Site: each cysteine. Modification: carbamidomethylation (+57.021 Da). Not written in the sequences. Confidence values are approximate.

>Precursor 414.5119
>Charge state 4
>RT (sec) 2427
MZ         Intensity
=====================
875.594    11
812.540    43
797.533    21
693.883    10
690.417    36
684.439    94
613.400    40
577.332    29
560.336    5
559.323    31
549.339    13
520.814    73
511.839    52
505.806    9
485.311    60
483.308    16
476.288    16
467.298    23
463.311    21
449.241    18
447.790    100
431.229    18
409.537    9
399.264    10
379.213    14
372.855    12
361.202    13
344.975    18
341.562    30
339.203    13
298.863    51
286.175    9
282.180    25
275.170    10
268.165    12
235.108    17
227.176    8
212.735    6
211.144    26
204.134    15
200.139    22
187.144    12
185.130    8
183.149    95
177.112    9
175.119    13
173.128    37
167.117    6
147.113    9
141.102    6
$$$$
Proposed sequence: KYAITLAPIAKPLAGK
Estimated confidence: almost certain, 99%
Also possible: none
Mods: none
Precursor error: +0.2 ppm
Explained intensity: 62%
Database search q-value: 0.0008
Protein: H/ACA ribonucleoprotein complex subunit 2-like protein (At5g08180, Q9LEY9)
Position in protein: 17-32
Protein's organism: Arabidopsis thaliana
Peak identities: 147.113 y1 | 183.149 internal-PI-CO | 185.130 internal-AI | 200.139 internal-AK | 204.134 y2 | 211.144 internal-PI | 235.108 internal-YA | 268.165 internal-AIT-H2O | 275.170 y3 | 282.180 internal-LAP | 286.175 internal-AIT | 298.863 y9+++ | 339.203 internal-PLAG | 399.264 y8++ | 447.790 y9++ | 449.241 internal-YAIT | 476.288 b4 | 483.308 y10++ | 485.311 y5 | 549.339 a5 | 559.323 b5-H2O | 577.332 b5 | 613.400 y6 | 684.439 y7 | 690.417 b6

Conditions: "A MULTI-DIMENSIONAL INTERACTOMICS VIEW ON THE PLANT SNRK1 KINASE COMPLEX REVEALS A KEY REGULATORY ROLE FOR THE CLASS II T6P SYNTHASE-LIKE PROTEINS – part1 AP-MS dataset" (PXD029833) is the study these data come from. The sample comes from Arabidopsis thaliana. Proteolytic enzyme: trypsin.